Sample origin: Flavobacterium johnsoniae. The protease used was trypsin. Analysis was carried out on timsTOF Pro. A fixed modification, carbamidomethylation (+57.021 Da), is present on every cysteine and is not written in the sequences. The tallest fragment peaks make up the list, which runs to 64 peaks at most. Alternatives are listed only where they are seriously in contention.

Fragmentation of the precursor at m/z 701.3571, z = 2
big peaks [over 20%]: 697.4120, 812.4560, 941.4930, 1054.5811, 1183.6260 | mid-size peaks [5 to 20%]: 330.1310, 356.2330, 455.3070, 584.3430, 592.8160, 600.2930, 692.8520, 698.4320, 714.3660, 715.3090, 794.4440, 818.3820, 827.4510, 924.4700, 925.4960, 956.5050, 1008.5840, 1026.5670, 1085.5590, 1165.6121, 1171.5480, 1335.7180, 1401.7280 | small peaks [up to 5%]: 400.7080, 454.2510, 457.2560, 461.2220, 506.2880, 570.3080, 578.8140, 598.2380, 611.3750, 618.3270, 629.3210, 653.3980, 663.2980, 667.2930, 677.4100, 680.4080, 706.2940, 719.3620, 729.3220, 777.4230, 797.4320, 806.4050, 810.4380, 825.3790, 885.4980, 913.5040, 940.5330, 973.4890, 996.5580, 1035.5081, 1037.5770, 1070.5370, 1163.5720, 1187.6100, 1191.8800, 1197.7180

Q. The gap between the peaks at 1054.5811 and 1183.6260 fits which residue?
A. Gap: 129.0449 | Match: glutamate (E) | Residue mass: 129.0426

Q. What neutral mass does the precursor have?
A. The m/z less the proton mass (1.00728), all multiplied by 2, is 1400.700 Da.

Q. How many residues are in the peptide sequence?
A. A total of 12 residues.

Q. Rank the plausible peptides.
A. NLKVEIDELEEA, firm, 99%

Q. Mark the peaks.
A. 461.22 y4 | 818.38 y7 | 356.23 b3 | 584.34 b5 | 812.46 b7 | 941.49 b8 | 1054.58 b9 | 1183.63 b10 | 330.13 y3-H2O | 680.41 b6-NH3 | 794.44 b7-H2O | 924.47 b8-NH3 | 1165.61 b10-H2O | 913.50 a8 | 692.85 precursor-NH3 2+

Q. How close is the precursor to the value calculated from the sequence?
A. theoretical_mz=701.3590; error=-2.7 ppm.

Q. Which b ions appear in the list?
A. b3, b5, b7, b8, b9 and b10.

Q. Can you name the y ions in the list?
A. y4 and y7.